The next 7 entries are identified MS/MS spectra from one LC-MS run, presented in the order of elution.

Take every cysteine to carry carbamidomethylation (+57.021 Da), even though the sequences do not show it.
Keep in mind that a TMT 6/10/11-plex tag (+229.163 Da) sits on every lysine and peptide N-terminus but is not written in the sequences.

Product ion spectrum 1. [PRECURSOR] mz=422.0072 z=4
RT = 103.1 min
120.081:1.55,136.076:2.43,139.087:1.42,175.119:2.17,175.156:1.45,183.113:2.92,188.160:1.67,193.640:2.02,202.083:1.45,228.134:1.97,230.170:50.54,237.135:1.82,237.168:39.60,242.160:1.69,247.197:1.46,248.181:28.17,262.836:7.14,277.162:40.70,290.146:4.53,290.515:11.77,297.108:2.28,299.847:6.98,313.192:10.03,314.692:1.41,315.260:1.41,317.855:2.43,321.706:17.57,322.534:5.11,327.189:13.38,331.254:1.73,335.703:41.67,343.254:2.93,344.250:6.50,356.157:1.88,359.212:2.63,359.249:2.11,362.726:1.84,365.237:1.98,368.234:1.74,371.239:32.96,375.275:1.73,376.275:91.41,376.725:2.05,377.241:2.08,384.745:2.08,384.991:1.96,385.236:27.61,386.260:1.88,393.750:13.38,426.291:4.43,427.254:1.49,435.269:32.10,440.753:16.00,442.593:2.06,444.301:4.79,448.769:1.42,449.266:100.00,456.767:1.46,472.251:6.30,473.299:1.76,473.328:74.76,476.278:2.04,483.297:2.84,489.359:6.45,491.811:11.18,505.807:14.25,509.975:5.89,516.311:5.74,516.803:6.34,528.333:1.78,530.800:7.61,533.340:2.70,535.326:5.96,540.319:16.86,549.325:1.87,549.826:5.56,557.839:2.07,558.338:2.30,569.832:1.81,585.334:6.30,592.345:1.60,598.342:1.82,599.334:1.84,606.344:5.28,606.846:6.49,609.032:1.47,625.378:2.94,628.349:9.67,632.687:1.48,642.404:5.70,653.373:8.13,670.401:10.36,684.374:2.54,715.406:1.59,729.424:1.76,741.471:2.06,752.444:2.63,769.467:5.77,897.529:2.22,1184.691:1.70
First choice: RFHVQLSNPK isolated at M+1
Confidence in the match: near certain
Next best: none
Modifications: only the fixed ones | Calculated mass: 1682.9986 Da | Intensity explained: 61% | From protein: Integrin beta-4 (ITGB4, P16144)
Marked peaks: imm F = 120.081 | b1^2 = 193.640 | internal SN = 202.083 | internal VQ = 228.134 | whole tag = 230.170 | internal HV = 237.135 | y2^2 = 237.168 | b5^3 = 299.847 | b3-NH3^2 = 327.189 | b3^2 = 335.703 | y1-NH3 = 359.249 | y1 = 376.275 | b4-NH3^2 = 376.725 | b4^2 = 385.236 | b5-NH3^2 = 440.753 | b5^2 = 449.266 | y2 = 473.328 | b6^2 = 505.807 | b2-NH3 = 516.311 | b2 = 533.340 | b7-H2O^2 = 540.319 | b7^2 = 549.325 | b7^2 iso1 = 549.826 | b8^2 = 606.344 | b8^2 iso1 = 606.846 | a3 = 642.404 | b3-NH3 = 653.373 | b3 = 670.401 | a4 = 741.471 | b4-NH3 = 752.444 | b4 = 769.467 | b5 = 897.529

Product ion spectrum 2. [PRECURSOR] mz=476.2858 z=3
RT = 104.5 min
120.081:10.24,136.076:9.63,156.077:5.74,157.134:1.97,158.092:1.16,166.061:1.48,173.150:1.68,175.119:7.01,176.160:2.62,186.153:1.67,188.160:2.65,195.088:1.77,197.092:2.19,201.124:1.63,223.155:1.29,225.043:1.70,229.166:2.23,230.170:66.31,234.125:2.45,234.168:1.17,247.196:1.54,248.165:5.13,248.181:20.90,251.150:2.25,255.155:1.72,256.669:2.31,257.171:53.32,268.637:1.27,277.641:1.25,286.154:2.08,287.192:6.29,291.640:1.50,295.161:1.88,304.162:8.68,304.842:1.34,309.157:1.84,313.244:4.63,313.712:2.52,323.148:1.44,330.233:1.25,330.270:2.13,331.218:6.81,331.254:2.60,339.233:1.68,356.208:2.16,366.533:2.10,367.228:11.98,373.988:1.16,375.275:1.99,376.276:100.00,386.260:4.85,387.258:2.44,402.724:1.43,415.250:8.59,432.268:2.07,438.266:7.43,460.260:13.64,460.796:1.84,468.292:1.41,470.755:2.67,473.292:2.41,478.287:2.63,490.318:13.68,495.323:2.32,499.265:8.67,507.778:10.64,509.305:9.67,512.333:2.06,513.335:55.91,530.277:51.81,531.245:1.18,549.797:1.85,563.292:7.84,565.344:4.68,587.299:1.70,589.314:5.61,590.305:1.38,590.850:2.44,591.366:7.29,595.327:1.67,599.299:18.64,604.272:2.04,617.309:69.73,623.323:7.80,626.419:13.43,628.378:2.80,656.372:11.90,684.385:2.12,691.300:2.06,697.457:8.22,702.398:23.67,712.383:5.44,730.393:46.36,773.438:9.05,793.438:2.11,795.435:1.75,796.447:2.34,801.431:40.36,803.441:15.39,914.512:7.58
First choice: GQN[Deamidated]SLALHK
Confidence in the match: near certain
Next best: none
Modifications: deamidation on N3 | Calculated mass: 1425.8346 Da | Intensity explained: 66% | From protein: Ras-related protein Ral-A (RALA, P11233)
Marked peaks: internal SL = 201.124 | internal LH-CO = 223.155 | whole tag = 230.170 | internal LH = 251.150 | y2^2 = 257.171 | b1 = 287.192 | y3^2 = 313.712 | y1 = 376.276 | a2 = 387.258 | b2 = 415.250 | y2-H2O = 495.323 | y2 = 513.335 | b3 = 530.277 | a4 = 589.314 | b4-H2O = 599.299 | b4 = 617.309 | y3 = 626.419 | y4 = 697.457 | a5 = 702.398 | b5-H2O = 712.383 | b5 = 730.393 | a6 = 773.438 | b6 = 801.431 | b7 = 914.512

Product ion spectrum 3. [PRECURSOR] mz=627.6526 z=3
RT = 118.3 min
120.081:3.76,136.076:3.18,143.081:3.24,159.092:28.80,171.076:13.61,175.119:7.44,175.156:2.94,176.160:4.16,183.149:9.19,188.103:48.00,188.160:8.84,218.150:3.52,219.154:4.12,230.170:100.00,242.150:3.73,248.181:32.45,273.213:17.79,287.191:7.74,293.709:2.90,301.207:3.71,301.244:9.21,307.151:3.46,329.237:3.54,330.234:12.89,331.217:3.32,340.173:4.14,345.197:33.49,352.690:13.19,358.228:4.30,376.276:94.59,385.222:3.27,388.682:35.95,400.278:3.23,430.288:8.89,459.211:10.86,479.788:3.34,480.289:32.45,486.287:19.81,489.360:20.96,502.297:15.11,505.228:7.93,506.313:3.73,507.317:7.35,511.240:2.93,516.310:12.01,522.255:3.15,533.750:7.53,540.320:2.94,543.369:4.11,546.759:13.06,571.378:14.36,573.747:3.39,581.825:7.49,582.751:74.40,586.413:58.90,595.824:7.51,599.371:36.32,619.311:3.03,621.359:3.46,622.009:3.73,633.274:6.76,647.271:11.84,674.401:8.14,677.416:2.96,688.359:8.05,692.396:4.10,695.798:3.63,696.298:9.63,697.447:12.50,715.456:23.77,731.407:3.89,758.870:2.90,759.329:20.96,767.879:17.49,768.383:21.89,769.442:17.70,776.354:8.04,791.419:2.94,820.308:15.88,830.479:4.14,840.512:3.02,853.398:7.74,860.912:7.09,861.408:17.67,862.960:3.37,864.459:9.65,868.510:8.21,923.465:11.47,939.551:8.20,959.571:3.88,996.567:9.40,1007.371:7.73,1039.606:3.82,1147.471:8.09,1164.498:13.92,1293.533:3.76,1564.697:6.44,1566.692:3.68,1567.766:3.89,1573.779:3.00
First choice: DCRDWSDEPIK isolated at M+2
Confidence in the match: very likely
Next best: DCRDWSDEPLK isolated at M+2 (long shot)
These differ only by I and L, which have the same mass.
Modifications: only the fixed ones | Calculated mass: 1877.9347 Da | Intensity explained: 49%
Marked peaks for the leading candidate: imm W = 159.092 | whole tag = 230.170 | y3^2 = 293.709 | b1 = 345.197 | y4^2 = 358.228 | y1 = 376.276 | b4^2 = 388.682 | y2 = 489.360 | b2 = 505.228 | b7-H2O^2 = 573.747 | b7^2 = 582.751 | y3 = 586.413 | b8^2 = 647.271 | b9^2 = 695.798 | b9^2 iso1 = 696.298 | y4-H2O = 697.447 | y4 = 715.456 | y10-H2O^2 = 758.870 | b4-NH3 = 759.329 | y10^2 = 767.879 | y10^2 iso1 = 768.383 | b4 = 776.354 | y5 = 830.479 | b7-NH3 = 1147.471 | b7 = 1164.498 | b8 = 1293.533

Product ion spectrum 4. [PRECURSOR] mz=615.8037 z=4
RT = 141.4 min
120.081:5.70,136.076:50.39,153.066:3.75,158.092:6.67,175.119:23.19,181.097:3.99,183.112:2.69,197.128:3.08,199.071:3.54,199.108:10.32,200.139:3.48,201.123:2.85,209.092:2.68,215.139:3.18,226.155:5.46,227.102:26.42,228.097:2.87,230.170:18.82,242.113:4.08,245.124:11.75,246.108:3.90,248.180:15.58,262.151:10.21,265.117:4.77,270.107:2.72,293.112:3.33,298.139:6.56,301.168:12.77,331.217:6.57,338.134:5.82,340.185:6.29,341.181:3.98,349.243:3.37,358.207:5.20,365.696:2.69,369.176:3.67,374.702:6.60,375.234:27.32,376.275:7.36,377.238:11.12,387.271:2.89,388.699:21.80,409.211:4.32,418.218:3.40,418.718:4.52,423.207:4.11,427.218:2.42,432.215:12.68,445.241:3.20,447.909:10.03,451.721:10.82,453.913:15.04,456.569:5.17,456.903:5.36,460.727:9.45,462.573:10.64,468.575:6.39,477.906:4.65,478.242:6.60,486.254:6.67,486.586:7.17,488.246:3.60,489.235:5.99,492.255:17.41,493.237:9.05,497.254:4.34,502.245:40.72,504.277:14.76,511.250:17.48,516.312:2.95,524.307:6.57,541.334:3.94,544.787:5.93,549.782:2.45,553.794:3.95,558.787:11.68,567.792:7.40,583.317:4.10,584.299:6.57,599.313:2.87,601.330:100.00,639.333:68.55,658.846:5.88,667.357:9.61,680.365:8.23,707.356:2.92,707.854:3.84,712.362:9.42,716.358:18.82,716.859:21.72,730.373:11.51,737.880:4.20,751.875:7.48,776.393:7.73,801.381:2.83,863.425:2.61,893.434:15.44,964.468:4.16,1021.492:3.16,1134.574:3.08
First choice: FFDHSGTLVM[Oxidation]DAYEPEISR isolated at M+1
Confidence in the match: very likely
Next best: none
Modifications: oxidation on M10 | Calculated mass: 2458.1678 Da | Intensity explained: 67% | From protein: Signal peptidase complex subunit 2 (SPCS2, Q15005)
Marked peaks: imm F = 120.081 | imm Y = 136.076 | y1-NH3 = 158.092 | y1 = 175.119 | internal IS-H2O = 183.112 | internal TL-H2O = 197.128 | internal EP-CO = 199.108 | internal IS = 201.123 | internal EP-H2O = 209.092 | internal TL = 215.139 | internal EP = 227.102 | internal SGT-H2O = 228.097 | whole tag = 230.170 | y2-NH3 = 245.124 | internal SGT = 246.108 | y2 = 262.151 | internal YE-CO = 265.117 | internal YE = 293.112 | y5^2 = 301.168 | internal PEI = 340.185 | a1 = 349.243 | y3-NH3 = 358.207 | y3 = 375.234 | b1 = 377.238 | b4^2 = 388.699 | b5-H2O^2 = 423.207 | internal PEIS = 427.218 | b5^2 = 432.215 | b6-H2O^2 = 451.721 | b6^2 = 460.727 | b7-H2O^2 = 502.245 | y4 = 504.277 | b7^2 = 511.250 | b2 = 524.307 | b8-H2O^2 = 558.787 | b8^2 = 567.792 | y5-H2O = 583.317 | y5-NH3 = 584.299 | y5 = 601.330 | b3 = 639.333 | y6-H2O = 712.362 | y6 = 730.373 | b4 = 776.393 | b5 = 863.425 | y7 = 893.434 | y8 = 964.468 | b7 = 1021.492 | b8 = 1134.574

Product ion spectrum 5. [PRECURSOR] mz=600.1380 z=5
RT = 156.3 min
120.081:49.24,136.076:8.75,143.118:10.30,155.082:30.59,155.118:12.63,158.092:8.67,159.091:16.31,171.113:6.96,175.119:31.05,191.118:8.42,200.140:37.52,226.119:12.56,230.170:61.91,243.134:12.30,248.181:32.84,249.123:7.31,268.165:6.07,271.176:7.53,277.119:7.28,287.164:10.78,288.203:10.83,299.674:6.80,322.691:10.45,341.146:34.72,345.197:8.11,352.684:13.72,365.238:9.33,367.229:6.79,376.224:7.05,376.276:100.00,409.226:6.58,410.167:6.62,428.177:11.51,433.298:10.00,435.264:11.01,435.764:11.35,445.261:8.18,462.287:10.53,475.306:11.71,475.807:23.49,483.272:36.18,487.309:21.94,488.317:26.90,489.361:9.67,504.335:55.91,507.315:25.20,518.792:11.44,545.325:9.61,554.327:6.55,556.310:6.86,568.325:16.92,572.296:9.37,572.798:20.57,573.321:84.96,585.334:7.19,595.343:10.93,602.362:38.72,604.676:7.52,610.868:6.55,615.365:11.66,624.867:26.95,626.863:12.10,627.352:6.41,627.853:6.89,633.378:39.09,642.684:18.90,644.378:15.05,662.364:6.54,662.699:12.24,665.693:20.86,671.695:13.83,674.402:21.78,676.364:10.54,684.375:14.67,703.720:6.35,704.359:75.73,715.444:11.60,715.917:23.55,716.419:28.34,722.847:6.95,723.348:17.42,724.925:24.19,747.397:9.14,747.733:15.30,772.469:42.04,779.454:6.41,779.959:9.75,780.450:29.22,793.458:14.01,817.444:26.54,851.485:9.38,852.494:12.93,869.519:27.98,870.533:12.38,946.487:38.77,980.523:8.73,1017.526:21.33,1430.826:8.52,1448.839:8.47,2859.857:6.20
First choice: HLDRVDAVLVTHPGADSLPGLNSLLR isolated at M+2
Confidence in the match: near certain
Next best: none
Modifications: only the fixed ones | Calculated mass: 2993.6613 Da | Intensity explained: 35% | From protein: Microtubule-associated protein 1S (MAP1S, Q66K74)
Marked peaks: y1-NH3 = 158.092 | y1 = 175.119 | internal PGA = 226.119 | whole tag = 230.170 | internal LPG = 268.165 | y2-NH3 = 271.176 | y2 = 288.203 | internal PGAD = 341.146 | b1 = 367.229 | b4^2 = 376.224 | internal PGADS = 428.177 | y8^2 = 435.264 | y8^2 iso1 = 435.764 | b6^2 = 483.272 | y4 = 488.317 | b7^2 = 518.792 | b8^2 = 568.325 | y5-NH3 = 585.334 | b3 = 595.343 | y5 = 602.362 | b9^2 = 624.867 | b16^3 = 642.684 | b17^3 = 671.695 | b10^2 = 674.402 | y6 = 715.444 | b11-H2O^2 = 715.917 | b11-NH3^2 = 716.419 | b11^2 = 724.925 | y7 = 772.469 | b12^2 = 793.458 | y8-NH3 = 852.494 | y8 = 869.519 | b11-H2O = 1430.826 | b11 = 1448.839

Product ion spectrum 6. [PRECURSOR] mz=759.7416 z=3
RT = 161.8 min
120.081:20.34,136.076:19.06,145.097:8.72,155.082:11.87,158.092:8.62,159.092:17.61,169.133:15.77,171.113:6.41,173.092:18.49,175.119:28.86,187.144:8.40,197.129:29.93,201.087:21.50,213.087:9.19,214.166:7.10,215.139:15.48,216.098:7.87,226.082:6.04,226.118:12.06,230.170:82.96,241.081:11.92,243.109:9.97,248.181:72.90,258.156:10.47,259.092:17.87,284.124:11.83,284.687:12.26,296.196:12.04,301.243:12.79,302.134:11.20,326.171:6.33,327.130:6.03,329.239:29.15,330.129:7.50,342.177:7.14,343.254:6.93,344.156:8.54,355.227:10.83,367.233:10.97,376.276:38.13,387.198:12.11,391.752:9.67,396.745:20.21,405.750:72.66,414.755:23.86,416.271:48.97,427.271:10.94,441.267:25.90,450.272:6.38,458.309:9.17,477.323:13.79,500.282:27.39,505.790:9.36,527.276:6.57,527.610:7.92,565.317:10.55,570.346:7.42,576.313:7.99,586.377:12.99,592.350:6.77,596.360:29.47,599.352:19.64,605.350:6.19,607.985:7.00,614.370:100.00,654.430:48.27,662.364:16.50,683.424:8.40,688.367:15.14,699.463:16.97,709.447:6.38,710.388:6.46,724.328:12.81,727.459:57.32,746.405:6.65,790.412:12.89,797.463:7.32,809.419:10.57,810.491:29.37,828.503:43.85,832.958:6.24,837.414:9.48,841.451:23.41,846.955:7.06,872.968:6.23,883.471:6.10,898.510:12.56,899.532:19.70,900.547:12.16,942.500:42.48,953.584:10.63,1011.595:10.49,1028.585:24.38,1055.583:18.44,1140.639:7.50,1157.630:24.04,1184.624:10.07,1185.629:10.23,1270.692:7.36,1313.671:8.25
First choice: VSPTLTAEELTNQVLEM[Oxidation]R isolated at M+1
Confidence in the match: near certain
Next best: none
Modifications: oxidation on M17 | Calculated mass: 2275.1933 Da | Intensity explained: 46% | From protein: Arf-GAP with Rho-GAP domain, ANK repeat and PH domain-containing protein 3 (ARAP3, Q8WWN8)
Marked peaks: y1-NH3 = 158.092 | y1 = 175.119 | whole tag = 230.170 | y2-CH4SO = 258.156 | internal TAE-H2O = 284.124 | a1 = 301.243 | internal TAE = 302.134 | b1 = 329.239 | internal AEE = 330.129 | internal NQV = 342.177 | internal TNQ = 344.156 | y6-H2O^2 = 387.198 | b2 = 416.271 | y4-CH4SO = 500.282 | a4 = 586.377 | b4-H2O = 596.360 | y5-CH4SO = 599.352 | b4 = 614.370 | a5 = 699.463 | b5-H2O = 709.447 | b5 = 727.459 | b6-H2O = 810.491 | b6 = 828.503 | y7-CH4SO = 841.451 | b7 = 899.532 | y8-CH4SO = 942.500 | b8 = 1028.585 | y9-CH4SO = 1055.583 | b9 = 1157.630 | y10-CH4SO = 1184.624 | y10-CH4SO iso1 = 1185.629 | y11-CH4SO = 1313.671

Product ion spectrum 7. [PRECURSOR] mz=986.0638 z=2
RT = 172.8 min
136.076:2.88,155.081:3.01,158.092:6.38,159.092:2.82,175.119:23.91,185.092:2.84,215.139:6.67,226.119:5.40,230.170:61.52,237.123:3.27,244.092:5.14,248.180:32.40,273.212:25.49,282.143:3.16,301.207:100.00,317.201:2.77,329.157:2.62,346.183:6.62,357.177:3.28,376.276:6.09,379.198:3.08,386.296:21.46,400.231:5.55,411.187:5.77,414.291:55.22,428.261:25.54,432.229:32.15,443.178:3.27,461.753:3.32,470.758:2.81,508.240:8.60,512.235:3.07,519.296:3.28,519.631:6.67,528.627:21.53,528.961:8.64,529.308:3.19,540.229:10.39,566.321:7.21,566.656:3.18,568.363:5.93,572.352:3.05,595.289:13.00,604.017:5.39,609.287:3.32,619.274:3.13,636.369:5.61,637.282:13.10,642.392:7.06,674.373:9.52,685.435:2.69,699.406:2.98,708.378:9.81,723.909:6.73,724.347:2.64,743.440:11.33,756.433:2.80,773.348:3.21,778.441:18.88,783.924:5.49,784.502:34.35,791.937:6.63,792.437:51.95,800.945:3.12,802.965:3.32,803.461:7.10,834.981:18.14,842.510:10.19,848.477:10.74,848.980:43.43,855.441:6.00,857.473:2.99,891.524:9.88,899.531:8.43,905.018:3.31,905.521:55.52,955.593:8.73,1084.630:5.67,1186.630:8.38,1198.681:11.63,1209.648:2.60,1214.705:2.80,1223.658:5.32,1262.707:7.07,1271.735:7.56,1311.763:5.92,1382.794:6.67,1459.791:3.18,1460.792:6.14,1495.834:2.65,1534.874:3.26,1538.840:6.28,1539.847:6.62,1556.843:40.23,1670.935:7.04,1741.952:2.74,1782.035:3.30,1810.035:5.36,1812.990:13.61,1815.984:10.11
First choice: ALPGMGTTIDVILINGR isolated at M+1
Confidence in the match: very likely
Next best: none
Modifications: only the fixed ones | Calculated mass: 1969.1233 Da | Intensity explained: 40% | From protein: Eukaryotic translation initiation factor 5B (EIF5B, O60841)
Marked peaks: y1-NH3 = 158.092 | y1 = 175.119 | whole tag = 230.170 | a1 = 273.212 | b1 = 301.207 | y3-NH3 = 329.157 | y3 = 346.183 | a2 = 386.296 | b2 = 414.291 | b4 = 568.363 | y5 = 572.352 | y12^2 = 636.369 | y6 = 685.435 | b5 = 699.406 | b6 = 756.433 | y7 = 784.502 | b7 = 857.473 | y8 = 899.531 | b10 = 1186.630 | y11 = 1214.705 | y12 = 1271.735 | y14 = 1459.791 | y14 iso1 = 1460.792 | y15-H2O = 1538.840 | y15-H2O iso1 = 1539.847 | y15 = 1556.843

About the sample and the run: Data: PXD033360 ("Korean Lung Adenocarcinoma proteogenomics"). Sample from Homo sapiens. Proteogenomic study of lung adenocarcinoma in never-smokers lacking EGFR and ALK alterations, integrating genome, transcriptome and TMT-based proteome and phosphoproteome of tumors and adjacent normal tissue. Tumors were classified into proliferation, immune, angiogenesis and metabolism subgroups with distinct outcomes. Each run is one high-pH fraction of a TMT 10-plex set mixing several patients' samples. The sample: material: lung tissue; clinical group: never-smoker lung adenocarcinoma without EGFR or ALK alteration; extract: tryptic peptides, high-pH reversed-phase fraction, global proteome; fraction: 19. Enzyme: trypsin. Note that the data were acquired on Q Exactive with HCD fragmentation.